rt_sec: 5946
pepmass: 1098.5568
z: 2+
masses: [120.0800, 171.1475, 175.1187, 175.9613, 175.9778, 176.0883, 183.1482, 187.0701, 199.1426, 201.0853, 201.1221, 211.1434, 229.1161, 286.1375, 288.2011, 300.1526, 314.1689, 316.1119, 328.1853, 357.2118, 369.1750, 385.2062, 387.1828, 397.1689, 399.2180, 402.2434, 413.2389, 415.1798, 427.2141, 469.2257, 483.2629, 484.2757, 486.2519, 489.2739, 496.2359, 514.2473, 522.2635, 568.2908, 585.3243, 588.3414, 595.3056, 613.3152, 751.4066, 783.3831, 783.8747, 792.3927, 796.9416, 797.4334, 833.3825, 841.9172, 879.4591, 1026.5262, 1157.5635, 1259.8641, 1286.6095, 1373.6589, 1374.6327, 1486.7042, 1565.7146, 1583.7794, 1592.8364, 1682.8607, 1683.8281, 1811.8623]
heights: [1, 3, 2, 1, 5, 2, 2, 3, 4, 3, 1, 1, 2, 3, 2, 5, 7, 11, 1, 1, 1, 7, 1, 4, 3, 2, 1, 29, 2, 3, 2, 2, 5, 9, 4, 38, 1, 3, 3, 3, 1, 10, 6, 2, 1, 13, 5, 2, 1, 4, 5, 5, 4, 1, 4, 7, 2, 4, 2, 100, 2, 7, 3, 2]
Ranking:
  VVDAEVPLSEMFQYVSNLR 0.99
Chemical formula: C98H154N24O31S | Calculated monoisotopic mass: 2195.0933 Da | Error: +2.6 ppm | Backbone bonds with an ion: 15 of 18 | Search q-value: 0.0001 | Measured neutral mass: 2195.099 Da
Peak annotations: 175.1187 [y1]; 288.2011 [y2]; 402.2434 [y3]; 489.2739 [y4]; 588.3414 [y5]; 751.4066 [y6]; 879.4591 [y7]; 1026.5262 [y8]; 1157.5635 [y9]; 1286.6095 [y10]; 1583.7794 [y13]; 792.3927 [y13++]; 1682.8607 [y14]; 841.9172 [y14++]; 199.1426 [b2]; 314.1689 [b3]; 385.2062 [b4]; 514.2473 [b5]; 613.3152 [b6]; 783.3831 [y13-H2O++]; 783.8747 [y13-NH3++]; 496.2359 [b5-H2O]; 595.3056 [b6-H2O]; 171.1475 [a2]; 357.2118 [a4]; 486.2519 [a5]; 585.3243 [a6]; 183.1482 [internal-PL-CO]; 187.0701 [internal-DA]; 201.0853 [internal-AE]; 201.1221 [internal-LS]; 211.1434 [internal-PL]; 229.1161 [internal-EV]; 286.1375 [internal-VDA]; 300.1526 [internal-AEV]; 316.1119 [internal-DAE]; 415.1798 [internal-VDAE]; 427.2141 [internal-PLSE]; 120.0800 [immonium F]

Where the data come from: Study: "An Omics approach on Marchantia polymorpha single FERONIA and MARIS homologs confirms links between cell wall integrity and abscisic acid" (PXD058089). Organism of origin: Marchantia polymorpha. Sample conditions: run type: fraction series; material: thallus with rhizoids; pooled conditions: Tak-1, Tak-2, Mpfer-1, Mpmri-1; extract: strong cation exchange fractionation; fraction: SCX fraction 7. Cleavage enzyme: trypsin. The peptide ions were fragmented by HCD; the mass spectrometer was Q Exactive Plus.